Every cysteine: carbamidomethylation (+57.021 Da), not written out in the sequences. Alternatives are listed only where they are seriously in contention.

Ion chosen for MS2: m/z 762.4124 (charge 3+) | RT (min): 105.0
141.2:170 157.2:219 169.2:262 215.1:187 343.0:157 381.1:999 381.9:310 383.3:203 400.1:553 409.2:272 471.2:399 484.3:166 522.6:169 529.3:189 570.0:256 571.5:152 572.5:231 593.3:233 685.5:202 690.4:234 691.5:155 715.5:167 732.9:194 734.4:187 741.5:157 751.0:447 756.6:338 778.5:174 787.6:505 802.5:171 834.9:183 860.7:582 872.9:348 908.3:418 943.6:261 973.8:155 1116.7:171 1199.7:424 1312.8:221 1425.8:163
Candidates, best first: {"(carb)-DQLAAGTRLDDLLVPAFATVR": "35%", "another sequence or form": "65%"}
Neutral mass: 2284.215 Da
Peak labels: 157.2 (y1-H2O+), 381.1 (y7++), 383.3 (b3-NH3+), 400.1 (b3+), 471.2 (b4+), 593.3 (y5+), 715.5 (y13++), 756.6 (prec-H2O+++), 802.5 (b15-H2O++), 860.7 (y8+), 872.9 (y16++), 908.3 (y17++), 943.6 (y18++), 973.8 (y9+), 1199.7 (b11+), 1312.8 (b12+), 1425.8 (b13+)

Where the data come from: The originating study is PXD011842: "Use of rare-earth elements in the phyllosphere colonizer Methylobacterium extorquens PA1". Biological source: Methylorubrum extorquens PA1. Protease for the digest: trypsin. The instrument in this experiment was Orbitrap Fusion; ions were fragmented by HCD. Fragments were measured at unit resolution, so match them within 0.5 m/z.